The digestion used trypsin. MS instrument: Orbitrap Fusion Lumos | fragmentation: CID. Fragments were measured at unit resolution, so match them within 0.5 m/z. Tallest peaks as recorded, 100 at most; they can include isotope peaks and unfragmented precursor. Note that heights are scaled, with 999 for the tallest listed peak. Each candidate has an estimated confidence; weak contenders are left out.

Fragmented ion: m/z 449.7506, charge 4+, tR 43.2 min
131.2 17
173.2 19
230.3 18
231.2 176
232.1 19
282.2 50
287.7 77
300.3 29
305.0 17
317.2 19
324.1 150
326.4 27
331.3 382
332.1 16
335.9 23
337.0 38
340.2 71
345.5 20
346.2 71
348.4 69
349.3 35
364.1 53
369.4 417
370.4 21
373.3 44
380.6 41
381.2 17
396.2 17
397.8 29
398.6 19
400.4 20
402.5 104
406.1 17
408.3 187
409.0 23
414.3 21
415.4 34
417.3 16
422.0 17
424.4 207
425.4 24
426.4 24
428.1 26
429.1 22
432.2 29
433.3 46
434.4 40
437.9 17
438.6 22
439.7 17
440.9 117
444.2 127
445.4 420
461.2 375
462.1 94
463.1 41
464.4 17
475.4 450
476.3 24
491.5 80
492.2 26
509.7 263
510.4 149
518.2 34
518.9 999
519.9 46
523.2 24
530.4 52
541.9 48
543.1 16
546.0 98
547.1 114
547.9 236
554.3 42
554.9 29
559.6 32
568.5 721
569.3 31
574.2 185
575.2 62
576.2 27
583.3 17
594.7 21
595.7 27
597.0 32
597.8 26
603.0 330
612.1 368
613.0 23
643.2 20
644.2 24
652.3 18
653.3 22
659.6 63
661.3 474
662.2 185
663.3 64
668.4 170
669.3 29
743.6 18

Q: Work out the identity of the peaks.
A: 324.1 y(2) | 461.2 y(3) | 231.2 y(3)(2+) | 574.2 y(4) | 661.3 y(5) | 331.3 y(5)(2+) | 424.4 y(7)(2+) | 369.4 b(1)(2+) | 475.4 b(3)(2+) | 518.9 b(4)(2+) | 568.5 b(5)(2+) | 612.1 b(6)(2+) | 668.4 b(7)(2+) | 444.2 y(3)-NH3 | 603.0 b(6)-H2O(2+) | 445.4 p-H2O(4+) | 462.1 y(3) M+1 | 575.2 y(4) M+1 | 662.2 y(5) M+1

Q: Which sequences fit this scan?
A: [TMTpro]-K[TMTpro]PDSVSLHC[Methylthio]R (confident, 99%)